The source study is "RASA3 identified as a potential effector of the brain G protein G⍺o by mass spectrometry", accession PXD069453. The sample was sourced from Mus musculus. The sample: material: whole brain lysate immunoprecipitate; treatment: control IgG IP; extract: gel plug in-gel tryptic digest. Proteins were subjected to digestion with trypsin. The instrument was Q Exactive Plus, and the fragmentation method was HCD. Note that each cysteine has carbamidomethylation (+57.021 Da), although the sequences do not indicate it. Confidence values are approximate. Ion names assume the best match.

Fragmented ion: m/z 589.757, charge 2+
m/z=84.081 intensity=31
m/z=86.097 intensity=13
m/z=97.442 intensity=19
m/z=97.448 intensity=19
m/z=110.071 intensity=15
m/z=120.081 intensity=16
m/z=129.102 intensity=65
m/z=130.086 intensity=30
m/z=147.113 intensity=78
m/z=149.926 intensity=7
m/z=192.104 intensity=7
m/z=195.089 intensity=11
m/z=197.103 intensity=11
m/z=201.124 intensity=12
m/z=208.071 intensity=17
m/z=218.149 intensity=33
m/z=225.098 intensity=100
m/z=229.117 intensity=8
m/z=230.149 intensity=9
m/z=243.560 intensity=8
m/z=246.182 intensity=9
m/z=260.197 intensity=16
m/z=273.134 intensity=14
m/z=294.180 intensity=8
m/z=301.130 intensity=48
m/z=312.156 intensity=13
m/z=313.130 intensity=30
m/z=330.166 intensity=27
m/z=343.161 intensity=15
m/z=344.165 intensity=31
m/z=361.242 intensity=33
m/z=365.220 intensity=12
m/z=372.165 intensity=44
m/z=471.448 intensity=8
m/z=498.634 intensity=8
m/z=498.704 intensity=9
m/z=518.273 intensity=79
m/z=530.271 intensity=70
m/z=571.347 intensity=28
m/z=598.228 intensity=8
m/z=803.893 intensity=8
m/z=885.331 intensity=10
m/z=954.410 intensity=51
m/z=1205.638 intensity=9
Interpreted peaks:
147.113  y1 +K
294.180  y2 +F
365.220  y3 +A
954.410  y9
225.098  b2 +SH
598.228  b6
885.331  b9 +TDA
129.102  y1-H2O
130.086  y1-NH3
197.103  a2
84.081  immonium K-NH3
110.071  immonium H
120.081  immonium F
Proposed sequence: SHSDNGTDAFK, near certain, 99%
Theoretical neutral mass: 1177.5000 Da; Share of listed intensity explained: 40%; Backbone bonds with an ion: 5 of 10; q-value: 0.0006; Precursor neutral mass: 1177.499 Da; Order taken from the database: S1-H2, S3-G6, T7-D8